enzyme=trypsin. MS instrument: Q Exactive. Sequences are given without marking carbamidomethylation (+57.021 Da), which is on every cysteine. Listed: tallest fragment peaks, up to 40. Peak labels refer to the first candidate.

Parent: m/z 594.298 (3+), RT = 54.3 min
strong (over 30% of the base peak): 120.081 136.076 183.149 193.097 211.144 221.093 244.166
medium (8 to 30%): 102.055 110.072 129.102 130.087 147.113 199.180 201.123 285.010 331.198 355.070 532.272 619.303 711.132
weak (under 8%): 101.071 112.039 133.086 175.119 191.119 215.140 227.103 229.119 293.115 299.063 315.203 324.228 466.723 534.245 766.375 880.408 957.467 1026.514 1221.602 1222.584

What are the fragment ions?
m/z 147.113: y1
m/z 244.166: y2
m/z 331.198: y3
m/z 532.272: y5
m/z 619.303: y6
m/z 766.375: y7
m/z 880.408: y8
m/z 1221.602: y11
m/z 221.093: b2
m/z 129.102: y1-18
m/z 130.087: y1-17
m/z 193.097: a2
m/z 183.149: internal PI-28
m/z 201.123: internal LD-28
m/z 211.144: internal PI
m/z 227.103: internal EP
m/z 229.119: internal LD
m/z 293.115: internal YE
m/z 324.228: internal PII
m/z 102.055: immonium E
m/z 120.081: immonium F
m/z 136.076: immonium Y

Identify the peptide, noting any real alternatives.
GYEPIILDNFSNSSPK
Posterior probability: 0.99

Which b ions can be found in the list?
b2.

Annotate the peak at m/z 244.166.
Peak m/z 244.166 -> y2: the last 2 residues (PK), charge 1+.

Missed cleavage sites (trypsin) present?
The peptide contains none.